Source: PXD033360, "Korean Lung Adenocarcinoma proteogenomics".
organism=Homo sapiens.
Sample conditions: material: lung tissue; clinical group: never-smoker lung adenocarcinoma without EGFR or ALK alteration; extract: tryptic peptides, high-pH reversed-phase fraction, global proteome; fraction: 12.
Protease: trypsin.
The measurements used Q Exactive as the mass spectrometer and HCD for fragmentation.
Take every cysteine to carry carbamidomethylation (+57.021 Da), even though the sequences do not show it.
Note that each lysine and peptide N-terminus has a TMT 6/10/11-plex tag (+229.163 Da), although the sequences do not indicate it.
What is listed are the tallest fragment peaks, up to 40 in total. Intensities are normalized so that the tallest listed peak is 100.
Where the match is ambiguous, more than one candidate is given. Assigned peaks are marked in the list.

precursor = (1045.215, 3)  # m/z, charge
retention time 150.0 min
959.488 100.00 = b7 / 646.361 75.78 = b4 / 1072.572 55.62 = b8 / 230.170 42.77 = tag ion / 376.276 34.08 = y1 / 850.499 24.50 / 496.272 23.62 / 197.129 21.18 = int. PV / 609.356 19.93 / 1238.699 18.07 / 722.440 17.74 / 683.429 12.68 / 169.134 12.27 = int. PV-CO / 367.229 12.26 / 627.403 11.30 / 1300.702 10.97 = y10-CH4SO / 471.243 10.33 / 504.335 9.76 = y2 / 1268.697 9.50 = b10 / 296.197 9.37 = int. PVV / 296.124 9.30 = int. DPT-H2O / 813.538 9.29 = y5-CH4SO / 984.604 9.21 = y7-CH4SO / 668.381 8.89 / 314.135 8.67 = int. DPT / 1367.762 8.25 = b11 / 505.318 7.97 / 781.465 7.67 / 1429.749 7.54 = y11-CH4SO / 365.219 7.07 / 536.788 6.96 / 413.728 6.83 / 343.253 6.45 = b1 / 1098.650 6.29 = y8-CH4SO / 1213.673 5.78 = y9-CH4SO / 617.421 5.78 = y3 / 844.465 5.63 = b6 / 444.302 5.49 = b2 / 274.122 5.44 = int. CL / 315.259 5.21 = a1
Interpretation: LTSDPTDIPVVCLESDNGNIM(ox)IQK
Chance of being right: 0.90
Other possibilities: n/a
Calculated mass: 3132.6088 Da
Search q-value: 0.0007
From protein: Ragulator complex protein LAMTOR5 (LAMTOR5, O43504)